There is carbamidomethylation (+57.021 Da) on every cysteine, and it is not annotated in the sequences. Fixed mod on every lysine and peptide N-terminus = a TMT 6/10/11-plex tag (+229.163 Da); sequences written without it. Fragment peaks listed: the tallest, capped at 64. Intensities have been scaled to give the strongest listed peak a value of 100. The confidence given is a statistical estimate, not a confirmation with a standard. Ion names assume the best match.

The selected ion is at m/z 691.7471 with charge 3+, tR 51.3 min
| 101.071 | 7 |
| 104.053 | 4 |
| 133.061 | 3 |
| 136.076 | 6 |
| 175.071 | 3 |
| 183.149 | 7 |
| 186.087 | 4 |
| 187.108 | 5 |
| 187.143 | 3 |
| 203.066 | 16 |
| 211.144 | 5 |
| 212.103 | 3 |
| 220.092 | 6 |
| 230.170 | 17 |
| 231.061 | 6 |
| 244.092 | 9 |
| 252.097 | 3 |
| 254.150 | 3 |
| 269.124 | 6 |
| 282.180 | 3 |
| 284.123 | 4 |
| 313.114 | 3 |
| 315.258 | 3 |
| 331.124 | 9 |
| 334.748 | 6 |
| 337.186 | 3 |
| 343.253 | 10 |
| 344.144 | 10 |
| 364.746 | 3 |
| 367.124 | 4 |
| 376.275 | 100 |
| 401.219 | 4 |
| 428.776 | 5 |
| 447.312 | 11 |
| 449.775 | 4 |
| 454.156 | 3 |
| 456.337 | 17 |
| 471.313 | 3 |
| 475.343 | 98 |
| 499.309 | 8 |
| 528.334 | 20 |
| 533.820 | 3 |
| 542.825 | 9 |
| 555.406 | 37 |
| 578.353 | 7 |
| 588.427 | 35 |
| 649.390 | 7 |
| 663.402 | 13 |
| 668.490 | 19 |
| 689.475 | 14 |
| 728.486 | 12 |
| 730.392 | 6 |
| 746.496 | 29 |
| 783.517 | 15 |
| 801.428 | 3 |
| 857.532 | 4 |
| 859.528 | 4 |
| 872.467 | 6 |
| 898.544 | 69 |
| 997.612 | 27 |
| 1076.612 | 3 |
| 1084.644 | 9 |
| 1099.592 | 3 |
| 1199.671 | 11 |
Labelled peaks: {"376.275": "y1", "475.343": "y2", "588.427": "y3", "689.475": "y4", "746.496": "y5", "1076.612": "y8", "343.253": "b1", "456.337": "b2", "555.406": "b3", "668.490": "b4", "783.517": "b5", "898.544": "b6", "997.612": "b7", "1084.644": "b8", "1199.671": "b9", "728.486": "y5-H2O", "364.746": "y5-H2O++", "857.532": "y6-NH3", "428.776": "y6-H2O++", "315.258": "a1", "175.071": "SD-CO internal", "186.087": "QG internal", "187.108": "VS internal", "203.066": "SD internal", "231.061": "DD internal", "244.092": "DQ internal", "313.114": "SDQ-H2O internal", "331.124": "SDQ internal", "344.144": "LDD internal", "101.071": "immonium Q", "230.170": "whole tag"}
Best hit: IIVLDDVSDQGTLVK
Conf.: 99%
Molecular formula: C87[13C]8H163N19[15N]2O29; Calculated mass: 2072.2135 Da; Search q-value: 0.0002; Observed mass: 2072.219 Da; Order not fixed by the main ion series: none

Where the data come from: Material from Oceanidesulfovibrio marinus was analysed. Digestion was done with trypsin. Precursors were fragmented using HCD; instrument: Q Exactive Plus.